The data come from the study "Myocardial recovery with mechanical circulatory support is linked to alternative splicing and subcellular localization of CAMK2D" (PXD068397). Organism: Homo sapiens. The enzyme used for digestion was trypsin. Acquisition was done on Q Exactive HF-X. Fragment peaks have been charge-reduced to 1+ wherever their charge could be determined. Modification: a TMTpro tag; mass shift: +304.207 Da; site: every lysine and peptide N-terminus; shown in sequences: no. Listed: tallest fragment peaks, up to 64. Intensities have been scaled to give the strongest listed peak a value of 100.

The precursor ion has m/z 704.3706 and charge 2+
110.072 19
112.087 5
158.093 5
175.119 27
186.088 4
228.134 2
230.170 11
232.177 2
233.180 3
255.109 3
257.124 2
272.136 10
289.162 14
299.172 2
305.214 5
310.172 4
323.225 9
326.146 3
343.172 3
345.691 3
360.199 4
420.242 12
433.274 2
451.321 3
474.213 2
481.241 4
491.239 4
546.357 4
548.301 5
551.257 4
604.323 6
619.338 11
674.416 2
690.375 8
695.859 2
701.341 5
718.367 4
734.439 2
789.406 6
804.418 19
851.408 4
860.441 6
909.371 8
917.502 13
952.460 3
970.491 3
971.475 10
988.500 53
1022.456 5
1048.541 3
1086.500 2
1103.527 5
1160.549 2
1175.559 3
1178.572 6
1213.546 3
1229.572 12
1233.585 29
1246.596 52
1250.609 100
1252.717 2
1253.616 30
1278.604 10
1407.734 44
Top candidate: DQAANLMANR (prob. 99%)
Modified residues: only the fixed ones | Chemical formula: C51[13C]7H99N17[15N]2O19S | Monoisotopic mass: 1406.7261 Da | Error: +0.4 ppm | Share of listed intensity explained: 44% | Cleavages seen: 9 of 9 | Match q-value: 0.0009 | From protein: Dystrophin (DMD, P11532) | Residues: 1736-1745 | Protein's organism: Homo sapiens | Residues whose order the peaks leave open: none
Peak identities: {"112.087": "imm R-NH3", "158.093": "y1-NH3", "175.119": "y1", "257.124": "AAN internal", "272.136": "y2-NH3", "289.162": "y2", "299.172": "ANL internal", "305.214": "cleaved tag", "343.172": "y3-NH3", "360.199": "y3", "420.242": "b1", "474.213": "y4-NH3", "491.239": "y4", "548.301": "b2", "604.323": "y5", "619.338": "b3", "690.375": "b4", "695.859": "precursor-NH3^2", "701.341": "y6-NH3", "718.367": "y6", "789.406": "y7", "804.418": "b5", "860.441": "y8", "917.502": "b6", "971.475": "y9-NH3", "988.500": "y9", "1048.541": "b7", "1407.734": "precursor"}